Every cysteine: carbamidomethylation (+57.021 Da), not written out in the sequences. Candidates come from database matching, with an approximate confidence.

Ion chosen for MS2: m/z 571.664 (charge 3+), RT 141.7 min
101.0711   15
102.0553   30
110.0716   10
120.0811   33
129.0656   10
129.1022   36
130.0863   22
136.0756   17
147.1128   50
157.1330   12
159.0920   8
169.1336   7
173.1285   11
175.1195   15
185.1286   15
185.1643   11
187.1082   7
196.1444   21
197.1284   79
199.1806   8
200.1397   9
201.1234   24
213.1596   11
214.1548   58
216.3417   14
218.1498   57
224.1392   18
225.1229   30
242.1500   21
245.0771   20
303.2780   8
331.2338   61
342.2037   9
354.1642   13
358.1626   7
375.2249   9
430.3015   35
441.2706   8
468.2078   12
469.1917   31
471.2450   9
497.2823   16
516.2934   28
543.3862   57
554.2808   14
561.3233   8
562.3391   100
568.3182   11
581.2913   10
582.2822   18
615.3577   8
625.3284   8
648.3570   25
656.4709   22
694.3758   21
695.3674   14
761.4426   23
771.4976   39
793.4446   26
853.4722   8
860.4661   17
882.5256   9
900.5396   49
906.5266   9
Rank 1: VSLQQSPLVLSSVVEK (probable, 90%)
Formula: C76H133N19O25 | Calculated mass: 1711.9720 Da | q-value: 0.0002 | Observed mass: 1711.970 Da
Assigned peaks: 147.1128 (y(1)) | 129.1022 (y(1)-H2O) | 102.0553 (imm(E)) | 648.3570 (y(6)) | 761.4426 (y(7)) | 130.0863 (y(1)-NH3) | 101.0711 (imm(Q)) | 375.2249 (y(3)) | 625.3284 (b(6)-H2O) | 853.4722 (b(8)) | 561.3233 (y(5)) | 187.1082 (b(2))
Probable co-eluting peptide: QLEDILVLAK, charge 2, m/z 571.35; its peaks: 218.1498 (y(2)) | 242.1500 (b(2)) | 331.2338 (y(3)) | 430.3015 (y(4)) | 543.3862 (y(5)) | 656.4709 (y(6)) | 771.4976 (y(7)) | 900.5396 (y(8))

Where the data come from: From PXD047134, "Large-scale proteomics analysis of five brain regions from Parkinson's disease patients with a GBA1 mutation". Sample origin: Homo sapiens. Recorded for this sample: material: brain tissue; clinical group: idiopathic Parkinson's disease. For digestion, trypsin was used. Instrument: Q Exactive HF; fragmentation: HCD.